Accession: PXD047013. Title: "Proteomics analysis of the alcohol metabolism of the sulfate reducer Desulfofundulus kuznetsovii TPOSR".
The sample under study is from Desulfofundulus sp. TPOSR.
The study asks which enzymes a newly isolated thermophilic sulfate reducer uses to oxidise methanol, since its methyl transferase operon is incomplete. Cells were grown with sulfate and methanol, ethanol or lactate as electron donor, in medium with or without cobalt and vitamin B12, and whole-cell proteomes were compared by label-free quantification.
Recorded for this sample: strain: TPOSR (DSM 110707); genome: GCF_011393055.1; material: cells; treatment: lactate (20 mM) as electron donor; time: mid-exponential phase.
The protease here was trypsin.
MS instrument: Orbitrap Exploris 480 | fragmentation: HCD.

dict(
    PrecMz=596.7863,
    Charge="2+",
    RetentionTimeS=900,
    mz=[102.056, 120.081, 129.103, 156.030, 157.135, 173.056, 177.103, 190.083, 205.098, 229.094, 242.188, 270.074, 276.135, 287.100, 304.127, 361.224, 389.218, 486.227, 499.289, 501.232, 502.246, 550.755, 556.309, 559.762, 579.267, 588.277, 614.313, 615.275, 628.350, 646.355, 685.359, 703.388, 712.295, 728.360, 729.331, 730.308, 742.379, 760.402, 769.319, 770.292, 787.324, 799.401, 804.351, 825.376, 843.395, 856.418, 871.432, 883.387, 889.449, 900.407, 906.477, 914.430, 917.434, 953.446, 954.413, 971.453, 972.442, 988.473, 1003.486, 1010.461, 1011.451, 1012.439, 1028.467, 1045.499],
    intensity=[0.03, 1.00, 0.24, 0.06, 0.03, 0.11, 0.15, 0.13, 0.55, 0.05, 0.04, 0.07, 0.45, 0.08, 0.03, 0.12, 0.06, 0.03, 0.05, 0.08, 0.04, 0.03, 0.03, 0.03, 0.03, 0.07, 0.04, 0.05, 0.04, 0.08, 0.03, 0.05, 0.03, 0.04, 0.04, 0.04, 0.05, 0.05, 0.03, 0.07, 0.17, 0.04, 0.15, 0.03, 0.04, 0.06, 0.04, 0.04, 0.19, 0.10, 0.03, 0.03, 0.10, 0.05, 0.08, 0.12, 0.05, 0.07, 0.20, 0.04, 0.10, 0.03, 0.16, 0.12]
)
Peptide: FGALKEGGENNG
How sure: secure
Other contenders: none
Modified residues: none
Elemental formula: C50H77N15O19
Calculated monoisotopic mass: 1191.5520 Da
Bond coverage: 9 of 11
Protein: Indolepyruvate oxidoreductase subunit IorA (SAMN02745219_02830, A0A1M6KAT7)
Position in protein: 586-597
Observed mass: 1191.558 Da
Marked peaks: 102.056 [imm. E] | 120.081 [imm. F] | 173.056 [y2-17] | 177.103 [a2] | 190.083 [y2] | 205.098 [b2] | 229.094 [internal-NN] | 242.188 [internal-LK] | 276.135 [b3] | 287.100 [y3-17] | 304.127 [y3] | 361.224 [a4] | 389.218 [b4] | 486.227 [y10-17^2] | 502.246 [b10^2] | 550.755 [b11-17^2] | 588.277 [prec-17^2] | 628.350 [b6-18] | 646.355 [b6] | 703.388 [b7] | 760.402 [b8] | 787.324 [y8-17] | 804.351 [y8] | 871.432 [b9-18] | 889.449 [b9] | 900.407 [y9-17] | 917.434 [y9] | 971.453 [y10-17] | 988.473 [y10] | 1003.486 [b10] | 1028.467 [y11-17] | 1045.499 [y11]